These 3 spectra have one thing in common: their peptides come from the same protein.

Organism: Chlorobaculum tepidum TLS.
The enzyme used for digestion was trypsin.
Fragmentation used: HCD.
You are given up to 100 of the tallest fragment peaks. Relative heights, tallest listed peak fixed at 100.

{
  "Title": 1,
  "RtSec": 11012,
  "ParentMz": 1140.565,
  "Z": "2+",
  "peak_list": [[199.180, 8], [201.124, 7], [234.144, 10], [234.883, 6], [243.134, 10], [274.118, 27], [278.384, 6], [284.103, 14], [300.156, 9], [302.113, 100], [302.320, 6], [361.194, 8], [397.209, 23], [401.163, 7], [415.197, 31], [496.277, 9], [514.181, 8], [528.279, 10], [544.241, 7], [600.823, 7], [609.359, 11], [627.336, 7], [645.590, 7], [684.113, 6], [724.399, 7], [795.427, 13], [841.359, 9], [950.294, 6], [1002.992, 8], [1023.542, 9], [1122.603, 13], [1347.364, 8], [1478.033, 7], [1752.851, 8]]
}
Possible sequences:
1. DWIIETDADVVEVADLVYSK (99%)
Labelled peaks:
y2	234.144
IE internal	243.134
a2	274.118
b2-H2O	284.103
EVA internal	300.156
b2	302.113
y3	397.209
DADV internal	401.163
b3	415.197
y4	496.277
b4	528.279
y5	609.359
y7	795.427
y9	1023.542
y10	1122.603
y16	1752.851

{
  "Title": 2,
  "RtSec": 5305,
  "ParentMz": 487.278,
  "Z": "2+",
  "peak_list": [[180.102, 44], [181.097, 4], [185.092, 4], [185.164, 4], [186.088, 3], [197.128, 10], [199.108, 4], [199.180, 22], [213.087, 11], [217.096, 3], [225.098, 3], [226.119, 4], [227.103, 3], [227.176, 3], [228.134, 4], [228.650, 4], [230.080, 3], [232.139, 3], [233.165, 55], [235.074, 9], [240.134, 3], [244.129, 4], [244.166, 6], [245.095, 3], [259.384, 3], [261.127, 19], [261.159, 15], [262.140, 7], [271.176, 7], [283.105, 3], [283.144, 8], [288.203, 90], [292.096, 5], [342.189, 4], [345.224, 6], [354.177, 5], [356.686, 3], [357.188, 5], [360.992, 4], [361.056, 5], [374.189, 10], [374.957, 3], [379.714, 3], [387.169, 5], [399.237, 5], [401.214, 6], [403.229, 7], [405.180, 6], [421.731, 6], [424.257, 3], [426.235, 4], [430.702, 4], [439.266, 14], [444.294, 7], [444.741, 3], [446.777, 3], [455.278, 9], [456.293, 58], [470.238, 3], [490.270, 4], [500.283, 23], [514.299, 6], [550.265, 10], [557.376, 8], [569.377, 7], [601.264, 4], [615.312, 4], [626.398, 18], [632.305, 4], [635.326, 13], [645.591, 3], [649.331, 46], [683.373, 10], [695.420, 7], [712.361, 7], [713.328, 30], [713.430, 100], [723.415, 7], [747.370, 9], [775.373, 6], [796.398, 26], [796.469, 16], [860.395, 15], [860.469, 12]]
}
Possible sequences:
1. IM(ox)SGIPALR (99%)
Labelled peaks:
b2-CH4SO	197.128
y4^2+	228.650
b2	261.127
y2-NH3	271.176
y2	288.203
M(ox)SG internal	292.096
b4-H2O	387.169
b4	405.180
y8-H2O^2+	421.731
y4-NH3	439.266
precursor-CH4SO^2+	455.278
y4	456.293
y5	569.377
b6	615.312
y6	626.398
y7-H2O	695.420
y7	713.430
y8-CH4SO	796.469
y8	860.469

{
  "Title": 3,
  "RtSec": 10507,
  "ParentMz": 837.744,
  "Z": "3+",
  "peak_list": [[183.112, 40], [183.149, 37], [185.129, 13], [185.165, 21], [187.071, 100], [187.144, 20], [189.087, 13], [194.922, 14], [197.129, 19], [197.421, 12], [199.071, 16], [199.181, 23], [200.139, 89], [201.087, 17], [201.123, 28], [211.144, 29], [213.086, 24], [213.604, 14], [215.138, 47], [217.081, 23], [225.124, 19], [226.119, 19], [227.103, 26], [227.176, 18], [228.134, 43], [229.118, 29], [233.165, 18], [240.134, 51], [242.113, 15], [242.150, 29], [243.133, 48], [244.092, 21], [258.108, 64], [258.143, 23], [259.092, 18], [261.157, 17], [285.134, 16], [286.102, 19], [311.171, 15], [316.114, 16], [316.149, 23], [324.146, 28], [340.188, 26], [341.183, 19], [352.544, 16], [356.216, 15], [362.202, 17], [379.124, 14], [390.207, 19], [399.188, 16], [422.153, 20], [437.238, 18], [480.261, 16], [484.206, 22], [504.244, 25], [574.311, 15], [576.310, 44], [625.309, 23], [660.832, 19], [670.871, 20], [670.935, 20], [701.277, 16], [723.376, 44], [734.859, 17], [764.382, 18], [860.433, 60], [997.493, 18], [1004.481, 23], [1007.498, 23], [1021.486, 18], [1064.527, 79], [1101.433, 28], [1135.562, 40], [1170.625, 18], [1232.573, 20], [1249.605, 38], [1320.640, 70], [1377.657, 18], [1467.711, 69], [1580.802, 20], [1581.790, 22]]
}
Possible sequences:
1. GSLQDSTLELFANAGFHFSVQSR (99%)
Labelled peaks:
b3-H2O	240.134
b3	258.143
LEL internal	356.216
y3	390.207
b5-NH3	484.206
y5	576.310
y11^2+	625.309
y12^2+	660.832
y6	723.376
y7	860.433
y18-NH3^2+	997.493
y8	1007.498
y9	1064.527
y10	1135.562
y11-NH3	1232.573
y11	1249.605
y12	1320.640
y13	1467.711
y14	1580.802

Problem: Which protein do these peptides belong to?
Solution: ATP phosphoribosyltransferase (hisG, Q8KB10).

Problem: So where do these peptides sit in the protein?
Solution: GSLQDSTLELFANAGFHFSVQSR (14-36), DWIIETDADVVEVADLVYSK (74-93), IMSGIPALR (236-244).

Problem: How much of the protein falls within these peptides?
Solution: 52 of 293 amino acid residues (18%).